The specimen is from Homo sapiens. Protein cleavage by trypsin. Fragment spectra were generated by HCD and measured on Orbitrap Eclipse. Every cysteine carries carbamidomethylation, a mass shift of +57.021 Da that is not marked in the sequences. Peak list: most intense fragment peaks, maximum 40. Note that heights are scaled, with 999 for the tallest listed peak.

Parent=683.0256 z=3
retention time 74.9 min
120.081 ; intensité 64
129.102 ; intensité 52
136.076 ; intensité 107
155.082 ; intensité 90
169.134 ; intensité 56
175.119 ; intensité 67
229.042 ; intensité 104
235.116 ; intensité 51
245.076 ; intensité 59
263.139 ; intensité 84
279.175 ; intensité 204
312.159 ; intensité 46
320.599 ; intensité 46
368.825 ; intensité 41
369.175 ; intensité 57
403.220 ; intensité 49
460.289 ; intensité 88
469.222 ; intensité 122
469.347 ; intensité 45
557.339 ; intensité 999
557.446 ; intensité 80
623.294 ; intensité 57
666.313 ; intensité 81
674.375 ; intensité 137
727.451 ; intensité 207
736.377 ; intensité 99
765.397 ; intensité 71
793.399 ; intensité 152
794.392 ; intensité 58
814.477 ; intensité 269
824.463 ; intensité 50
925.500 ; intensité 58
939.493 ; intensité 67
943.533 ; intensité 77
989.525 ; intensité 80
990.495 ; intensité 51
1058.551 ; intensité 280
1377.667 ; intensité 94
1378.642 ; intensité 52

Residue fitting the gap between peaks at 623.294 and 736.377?
The interval measures 113.083 and matches leucine or isoleucine (L/I), residue mass 113.084.

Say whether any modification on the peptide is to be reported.
Nope.

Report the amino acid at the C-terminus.
Arginine (R).

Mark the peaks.
y1 = 175.119, y4 = 460.289, y5 = 557.339, y5++ = 279.175, y7 = 727.451, y8 = 814.477, y9 = 943.533, y10 = 1058.551, b4 = 469.222, b4++ = 235.116, b6 = 623.294, b7 = 736.377, b8 = 793.399, b10 = 989.525, b14 = 1377.667, b16++ = 794.392, y9-H2O = 925.500, PG internal = 155.082, DE internal = 245.076, GPVD internal = 369.175, Imm-Y = 136.076

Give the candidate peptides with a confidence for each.
- APHYPGIGPVDESGIPTAIR, very strong

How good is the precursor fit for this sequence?
The deviation from the calculated m/z of 683.0251 is +0.7 ppm.